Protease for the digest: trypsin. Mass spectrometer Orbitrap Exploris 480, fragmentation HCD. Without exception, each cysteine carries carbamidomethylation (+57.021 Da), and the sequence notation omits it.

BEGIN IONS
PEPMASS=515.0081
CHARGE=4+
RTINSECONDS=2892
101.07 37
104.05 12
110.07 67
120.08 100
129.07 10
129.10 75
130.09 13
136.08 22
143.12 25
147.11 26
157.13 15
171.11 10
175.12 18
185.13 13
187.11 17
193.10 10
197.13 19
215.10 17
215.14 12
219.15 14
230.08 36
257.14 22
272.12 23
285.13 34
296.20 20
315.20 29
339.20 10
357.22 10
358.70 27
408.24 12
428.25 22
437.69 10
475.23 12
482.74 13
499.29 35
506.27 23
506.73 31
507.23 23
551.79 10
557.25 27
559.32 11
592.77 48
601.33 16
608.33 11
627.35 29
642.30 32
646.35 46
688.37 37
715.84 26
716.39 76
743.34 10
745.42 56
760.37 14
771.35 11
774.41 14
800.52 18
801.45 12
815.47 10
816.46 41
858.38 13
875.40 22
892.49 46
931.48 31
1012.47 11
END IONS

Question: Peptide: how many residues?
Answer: It contains 19 residues.

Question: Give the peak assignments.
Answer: 147.11 [y1 +K]; 315.20 [y3 +PA]; 475.23 [y4 +C]; 760.37 [y7 +GEV]; 875.40 [y8 +D]; 1012.47 [y9 +H]; 506.73 [y9++]; 557.25 [y10++ +T]; 592.77 [y11++ +A]; 642.30 [y12++ +V]; 715.84 [y13++ +F]; 357.22 [b3 +KVE]; 428.25 [b4 +A]; 499.29 [b5 +A]; 627.35 [b6 +Q]; 774.41 [b7 +F]; 129.10 [y1-H2O]; 130.09 [y1-NH3]; 743.34 [y7-NH3]; 771.35 [y14-NH3++]; 339.20 [b3-H2O]; 101.07 [Q immonium]; 110.07 [H immonium]; 120.08 [F immonium]

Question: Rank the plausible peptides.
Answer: KVEAAQFVATHDGEVCPAK
P(correct): 99%
Another precursor seems to contribute: VDGLSLQNGK [z=2] - 215.10 [b2]; 272.12 [b3]; 559.32 [y5]; 646.35 [y6]; 816.46 [y8]; 931.48 [y9]